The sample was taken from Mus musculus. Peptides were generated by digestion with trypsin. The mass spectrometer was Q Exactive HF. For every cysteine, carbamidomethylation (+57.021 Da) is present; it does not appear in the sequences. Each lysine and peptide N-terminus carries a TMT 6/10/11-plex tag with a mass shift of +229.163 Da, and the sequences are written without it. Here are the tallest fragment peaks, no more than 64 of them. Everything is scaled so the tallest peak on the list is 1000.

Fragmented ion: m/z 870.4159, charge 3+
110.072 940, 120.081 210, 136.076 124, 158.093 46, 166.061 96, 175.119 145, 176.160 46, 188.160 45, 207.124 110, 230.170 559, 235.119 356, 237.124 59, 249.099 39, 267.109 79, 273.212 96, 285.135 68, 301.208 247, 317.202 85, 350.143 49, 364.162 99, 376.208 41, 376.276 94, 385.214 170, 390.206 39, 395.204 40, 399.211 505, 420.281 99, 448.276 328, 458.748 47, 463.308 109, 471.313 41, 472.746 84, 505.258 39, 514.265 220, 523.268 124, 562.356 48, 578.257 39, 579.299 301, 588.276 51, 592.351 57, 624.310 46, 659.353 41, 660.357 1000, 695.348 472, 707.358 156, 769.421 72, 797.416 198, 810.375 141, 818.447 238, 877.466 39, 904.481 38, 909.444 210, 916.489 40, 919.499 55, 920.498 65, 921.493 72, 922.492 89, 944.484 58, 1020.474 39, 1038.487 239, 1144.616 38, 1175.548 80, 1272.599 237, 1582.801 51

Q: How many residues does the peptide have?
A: It contains 20 residues.

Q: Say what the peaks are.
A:
m/z 110.072: imm(H)
m/z 120.081: imm(F)
m/z 136.076: imm(Y)
m/z 158.093: y1-NH3
m/z 175.119: y1
m/z 207.124: int PH-CO
m/z 230.170: intact tag
m/z 235.119: int PH
m/z 249.099: int HE-H2O
m/z 267.109: int HE
m/z 273.212: a1
m/z 285.135: int HF
m/z 301.208: b1
m/z 364.162: int EPH
m/z 390.206: b5-H2O(2+)
m/z 395.204: y3
m/z 399.211: b5(2+)
m/z 420.281: a2
m/z 448.276: b2
m/z 472.746: b6(2+)
m/z 514.265: b7-H2O(2+)
m/z 523.268: y4
m/z 578.257: int PHEVD
m/z 588.276: y10(2+)
m/z 624.310: y5
m/z 660.357: b4
m/z 695.348: y6
m/z 769.421: a5
m/z 797.416: b5
m/z 810.375: y7
m/z 909.444: y8
m/z 916.489: a6
m/z 944.484: b6
m/z 1020.474: y9-H2O
m/z 1038.487: y9
m/z 1175.548: y10
m/z 1272.599: y11

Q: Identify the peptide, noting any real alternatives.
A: AFPDHFTYEPHEVDATQGYR (prob. 0.99)

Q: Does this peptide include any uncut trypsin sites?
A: Zero missed sites.

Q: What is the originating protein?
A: Glycogen [starch] synthase, muscle (Gys1, Q9Z1E4), residues 616 to 635.

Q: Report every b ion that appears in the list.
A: b1, b2, b4, b5 and b6.